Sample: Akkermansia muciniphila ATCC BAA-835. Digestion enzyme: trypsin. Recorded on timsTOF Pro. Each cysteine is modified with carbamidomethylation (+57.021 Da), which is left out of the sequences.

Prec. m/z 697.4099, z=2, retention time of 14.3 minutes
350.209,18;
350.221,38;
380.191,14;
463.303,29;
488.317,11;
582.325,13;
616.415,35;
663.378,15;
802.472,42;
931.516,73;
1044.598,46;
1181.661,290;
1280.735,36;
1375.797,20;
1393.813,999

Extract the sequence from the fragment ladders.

Precursor record: m/z 697.4099 | charge 2+ | neutral mass 1392.805 Da.

y-ion ladder, read starting at the C-terminus, from H2O plus a proton (19.018):
y? 488.317: +469.299 = a gap of unknown composition
y? 616.415: +128.098 = K
y? 802.472: +186.057 = perhaps A + D, or E + G (order unknown)
y? 931.516: +129.044 = E
y? 1044.598: +113.082 = L/I
y? 1181.661: +137.063 = H
y? 1280.735: +99.074 = V
From the last y ion up to MH+: 113.08 = L/I

The b-ion series, read from the N-terminus, with a start of 1.007 (one proton):
b? 350.221: +349.214 = a gap of unknown composition
b? 463.303: +113.082 = L/I
b? 663.378: +200.075 = perhaps A + E (order unknown)

Joining the ladders at b 663.378 and y 802.472: 71.03 = A
Joining the ladders at b 663.378 and y 616.415: 115.03 = D

Result: LVHLEADK<469.299>, incomplete where a mass is shown. Any L could be I.

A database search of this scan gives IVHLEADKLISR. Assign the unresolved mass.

Gap 469.299 -> LISR (469.301)
Total: 1392.809 Da calculated, 1392.805 Da from the precursor.

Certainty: near certain
Assignments: 350.221 is b3, 380.191 is internal HLE, 463.303 is b4, 488.317 is y4, 582.325 is y10-18^2, 616.415 is y5, 663.378 is b6, 802.472 is y7, 931.516 is y8, 1044.598 is y9, 1181.661 is y10, 1280.735 is y11, 1393.813 is precursor